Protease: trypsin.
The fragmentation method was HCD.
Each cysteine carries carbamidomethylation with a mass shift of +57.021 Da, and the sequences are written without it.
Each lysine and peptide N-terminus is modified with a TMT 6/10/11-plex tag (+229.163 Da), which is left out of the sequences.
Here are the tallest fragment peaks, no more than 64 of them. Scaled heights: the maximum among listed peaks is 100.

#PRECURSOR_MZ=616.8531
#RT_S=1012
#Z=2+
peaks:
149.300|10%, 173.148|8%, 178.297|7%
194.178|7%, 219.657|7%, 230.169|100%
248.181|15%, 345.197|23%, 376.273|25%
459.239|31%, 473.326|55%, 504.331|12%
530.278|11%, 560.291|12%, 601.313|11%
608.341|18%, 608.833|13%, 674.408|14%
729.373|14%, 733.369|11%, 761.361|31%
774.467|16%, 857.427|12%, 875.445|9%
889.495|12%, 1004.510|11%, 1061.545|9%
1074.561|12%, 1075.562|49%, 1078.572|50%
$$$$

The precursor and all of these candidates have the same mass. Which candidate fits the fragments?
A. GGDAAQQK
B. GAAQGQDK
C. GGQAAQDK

Answer: A

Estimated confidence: high, 99%
Peaks accounted for: 230.17: intact tag | 376.27: y1+ | 459.24: b3+ | 504.33: y2+ | 530.28: b4+ | 601.31: b5+ | 608.34: prec-NH3++ | 729.37: b6+ | 774.47: y5+ | 857.43: b7+ | 889.50: y6+